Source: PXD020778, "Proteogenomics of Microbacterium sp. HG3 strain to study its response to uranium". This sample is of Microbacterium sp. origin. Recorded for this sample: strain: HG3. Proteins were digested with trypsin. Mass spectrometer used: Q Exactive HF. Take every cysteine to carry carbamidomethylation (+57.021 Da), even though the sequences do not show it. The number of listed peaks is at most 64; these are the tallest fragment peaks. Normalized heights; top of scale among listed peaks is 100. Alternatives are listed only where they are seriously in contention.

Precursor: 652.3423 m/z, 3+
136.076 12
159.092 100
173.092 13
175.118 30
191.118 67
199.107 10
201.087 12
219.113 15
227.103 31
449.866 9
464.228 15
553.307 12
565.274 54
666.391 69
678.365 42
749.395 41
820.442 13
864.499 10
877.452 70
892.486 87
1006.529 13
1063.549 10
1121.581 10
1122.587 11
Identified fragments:
159.09 → immonium W
173.09 → internal TA
175.12 → y1
199.11 → internal PE-CO
201.09 → internal EA
219.11 → b4-NH3^2
227.10 → internal PE
464.23 → y4
553.31 → b5
565.27 → y5
666.39 → b6
678.37 → y6
749.40 → y7
877.45 → y9
892.49 → b8
Sequence: RPEAVLPEWGAALTAMSR
Probability: 0.99
Lower-ranked matches: n/a
PTMs: none
Monoisotopic mass: 1954.0095 Da
Explained intensity: 79%
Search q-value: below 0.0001
Neutral mass: 1954.005 Da
Residues whose order the peaks leave open: R1-V5, P7-E8, G10-A11, A15-S17